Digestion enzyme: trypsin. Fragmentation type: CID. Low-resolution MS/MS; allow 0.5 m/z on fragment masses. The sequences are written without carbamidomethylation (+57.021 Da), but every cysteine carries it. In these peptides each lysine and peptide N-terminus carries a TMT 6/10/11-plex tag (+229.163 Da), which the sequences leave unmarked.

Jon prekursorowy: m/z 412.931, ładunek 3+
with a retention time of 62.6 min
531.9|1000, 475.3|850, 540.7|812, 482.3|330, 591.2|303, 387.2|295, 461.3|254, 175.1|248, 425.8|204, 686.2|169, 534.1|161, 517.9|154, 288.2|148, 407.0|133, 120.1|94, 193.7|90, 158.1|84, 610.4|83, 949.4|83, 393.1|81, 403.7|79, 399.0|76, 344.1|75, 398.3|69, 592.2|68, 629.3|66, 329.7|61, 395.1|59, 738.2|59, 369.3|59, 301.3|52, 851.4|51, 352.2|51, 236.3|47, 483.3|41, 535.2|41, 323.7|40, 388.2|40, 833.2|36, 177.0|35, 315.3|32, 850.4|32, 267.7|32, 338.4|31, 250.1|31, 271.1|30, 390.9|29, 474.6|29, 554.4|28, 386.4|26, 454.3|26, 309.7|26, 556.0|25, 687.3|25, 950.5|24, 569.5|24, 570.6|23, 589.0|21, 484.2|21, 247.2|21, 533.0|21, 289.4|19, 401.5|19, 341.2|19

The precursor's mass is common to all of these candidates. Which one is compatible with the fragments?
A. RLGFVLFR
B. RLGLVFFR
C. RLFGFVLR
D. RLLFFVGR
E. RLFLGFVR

C
Matched b and y ions per candidate: 15 for A, 11 for B, 19 for C, 10 for D and 12 for E.

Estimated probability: 99%
Fragment ions: {"imm F": 120.1, "y1-NH3": 158.1, "y1": 175.1, "b1^2": 193.7, "y4^2": 267.7, "y2-NH3": 271.1, "y2": 288.2, "b4^2": 352.2, "y3": 387.2, "y3+i": 388.2, "p-H2O^3": 407.0, "b5^2": 425.8, "b6^2": 475.3, "b2-NH3": 482.3, "b2-NH3+i": 483.3, "b7^2": 531.9, "y4": 534.1, "y4+i": 535.2, "y5": 591.2, "y5+i": 592.2, "b3-NH3": 629.3, "b4-NH3": 686.2, "b4-NH3+i": 687.3, "y6": 738.2, "b5": 850.4, "y7": 851.4, "b6": 949.4, "b6+i": 950.5}